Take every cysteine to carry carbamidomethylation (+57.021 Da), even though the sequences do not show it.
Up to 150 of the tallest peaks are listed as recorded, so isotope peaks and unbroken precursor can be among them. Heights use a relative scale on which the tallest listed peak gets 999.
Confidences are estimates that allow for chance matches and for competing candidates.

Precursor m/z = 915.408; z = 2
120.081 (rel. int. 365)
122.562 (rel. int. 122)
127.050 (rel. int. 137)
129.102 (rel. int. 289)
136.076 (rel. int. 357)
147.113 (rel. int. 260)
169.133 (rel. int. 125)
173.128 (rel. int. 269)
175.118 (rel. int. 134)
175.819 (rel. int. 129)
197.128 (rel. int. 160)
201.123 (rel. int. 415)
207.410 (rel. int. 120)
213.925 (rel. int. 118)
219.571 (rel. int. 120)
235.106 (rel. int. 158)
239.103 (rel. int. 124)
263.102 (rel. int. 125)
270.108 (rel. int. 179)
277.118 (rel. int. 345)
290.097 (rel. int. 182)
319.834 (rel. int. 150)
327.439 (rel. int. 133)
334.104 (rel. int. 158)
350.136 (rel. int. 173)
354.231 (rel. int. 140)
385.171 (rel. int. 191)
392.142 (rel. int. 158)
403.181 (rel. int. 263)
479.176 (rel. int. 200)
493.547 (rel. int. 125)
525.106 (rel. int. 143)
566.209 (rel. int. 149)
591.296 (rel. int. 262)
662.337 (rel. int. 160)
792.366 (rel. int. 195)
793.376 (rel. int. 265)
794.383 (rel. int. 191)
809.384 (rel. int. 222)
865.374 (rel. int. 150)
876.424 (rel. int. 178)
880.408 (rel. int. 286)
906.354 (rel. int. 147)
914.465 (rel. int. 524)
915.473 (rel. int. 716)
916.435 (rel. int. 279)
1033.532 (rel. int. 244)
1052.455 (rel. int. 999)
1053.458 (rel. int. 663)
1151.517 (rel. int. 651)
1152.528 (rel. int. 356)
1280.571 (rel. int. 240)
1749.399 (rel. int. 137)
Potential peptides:
1) ISSDFEVGDSMASEEVK: 0.99
Mods: none
Calculated monoisotopic mass: 1828.8037 Da
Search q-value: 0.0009
Source protein: Conserved oligomeric Golgi complex subunit 4 (COG4, Q9H9E3)
Residues: 377-393
Taxon: Homo sapiens
Observed mass: 1828.801 Da
Ions assigned:
Imm-F: 120.081
y1-H2O: 129.102
y1: 147.113
a2: 173.128
b2: 201.123
internal-DF-CO: 235.106
internal-DF: 263.102
internal-FE: 277.118
internal-SSD: 290.097
internal-DSM: 334.104
internal-SDF: 350.136
b4-H2O: 385.171
internal-DFE: 392.142
b4: 403.181
internal-SDFE: 479.176
y5: 591.296
y6: 662.337
y7: 793.376
y7 iso1: 794.383
y8: 880.408
y10: 1052.455
y10 iso1: 1053.458
y11: 1151.517
y11 iso1: 1152.528
y12: 1280.571

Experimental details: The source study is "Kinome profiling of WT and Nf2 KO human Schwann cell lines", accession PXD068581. The analysed material came from Homo sapiens. Cell lysates (1 mg protein) enriched on multiplexed kinase inhibitor beads (MIB), eluted, reduced, alkylated, trypsin digested, desalted; nanoLC C18 120-min gradient, Orbitrap data-dependent HCD MS/MS. Sample conditions: strain: hTERT ipn02.3 2lambda Schwann cell line; material: cultured Schwann cells; genotype: NF2 knockout; clone: NF2 knockout clone 3; medium: DMEM with 10% fetal bovine serum; extract: multiplexed kinase inhibitor bead (MIB) enrichment. Cleavage enzyme: trypsin. MS2 spectra: HCD, acquired on Q Exactive HF.